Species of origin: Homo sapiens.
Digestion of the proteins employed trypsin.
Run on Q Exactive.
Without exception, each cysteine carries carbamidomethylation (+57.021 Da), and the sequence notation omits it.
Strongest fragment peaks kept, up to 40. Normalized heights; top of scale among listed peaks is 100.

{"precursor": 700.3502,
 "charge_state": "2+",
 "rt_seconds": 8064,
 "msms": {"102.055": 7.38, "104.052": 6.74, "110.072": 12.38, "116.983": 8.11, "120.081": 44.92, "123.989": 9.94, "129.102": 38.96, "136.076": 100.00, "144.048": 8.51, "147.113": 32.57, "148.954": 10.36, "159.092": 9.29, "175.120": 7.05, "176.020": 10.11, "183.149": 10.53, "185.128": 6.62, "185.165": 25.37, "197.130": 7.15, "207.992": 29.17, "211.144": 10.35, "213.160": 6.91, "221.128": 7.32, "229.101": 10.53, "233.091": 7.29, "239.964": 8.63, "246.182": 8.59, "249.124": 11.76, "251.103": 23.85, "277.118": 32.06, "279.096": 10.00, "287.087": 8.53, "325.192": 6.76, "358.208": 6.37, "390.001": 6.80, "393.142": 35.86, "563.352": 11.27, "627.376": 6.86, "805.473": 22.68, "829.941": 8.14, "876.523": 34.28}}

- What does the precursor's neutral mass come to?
  M = (m/z − 1.00728) × 2 = 1398.686 Da.

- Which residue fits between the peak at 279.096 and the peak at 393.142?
  The gap equals 114.046 and corresponds to asparagine (N), which has a residue mass of 114.043.

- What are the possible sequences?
  YDNMAELFAVVK, probability 0.99

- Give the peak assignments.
  - y(1), 147.11
- y(2), 246.18
- y(5), 563.35
- y(7), 805.47
- y(8), 876.52
- b(2), 279.10
- b(3), 393.14
- y(1)-18, 129.10
- a(2), 251.10
- imm. E, 102.06
- imm. M, 104.05
- imm. F, 120.08
- imm. Y, 136.08

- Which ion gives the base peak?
  Peak at m/z 136.076, assigned imm. Y: the immonium ion of tyrosine.